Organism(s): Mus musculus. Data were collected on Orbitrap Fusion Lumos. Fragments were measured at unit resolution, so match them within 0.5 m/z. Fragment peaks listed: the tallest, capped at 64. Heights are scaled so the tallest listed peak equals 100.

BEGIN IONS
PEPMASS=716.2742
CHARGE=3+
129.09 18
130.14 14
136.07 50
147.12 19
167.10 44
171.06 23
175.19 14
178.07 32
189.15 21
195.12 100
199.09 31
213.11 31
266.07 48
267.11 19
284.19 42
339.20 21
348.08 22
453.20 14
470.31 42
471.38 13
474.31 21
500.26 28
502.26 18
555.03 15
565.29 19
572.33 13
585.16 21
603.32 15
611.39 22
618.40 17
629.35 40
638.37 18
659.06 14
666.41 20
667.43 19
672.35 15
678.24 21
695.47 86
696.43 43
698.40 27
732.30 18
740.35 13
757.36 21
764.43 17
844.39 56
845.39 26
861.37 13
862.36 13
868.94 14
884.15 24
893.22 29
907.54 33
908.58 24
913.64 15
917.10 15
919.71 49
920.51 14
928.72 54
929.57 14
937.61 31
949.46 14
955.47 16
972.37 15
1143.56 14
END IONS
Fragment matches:
129.09: y1-H2O
136.07: Y immonium
147.12: y1
199.09: b2-H3PO4
266.07: y2-H2O
284.19: y2
500.26: y4
603.32: b11-H3PO4++
611.39: y5-H2O
629.35: y5
666.41: y11++
695.47: b12++
740.35: y6-NH3
757.36: y6
844.39: y7
845.39: y7 13C
917.10: y16-H2O++ or b8
955.47: y8-NH3
972.37: y8
Peptide call: ES[+79.9663]PDGSYTEEQSQESEHK
Estimated confidence: leaning
Alternative assignments: ESPDGS[+79.9663]YTEEQSQESEHK (doubtful)
From protein: Formin-binding protein 1 (Fnbp1, Q80TY0); Position in protein: 515-532; Precursor neutral mass: 2145.801 Da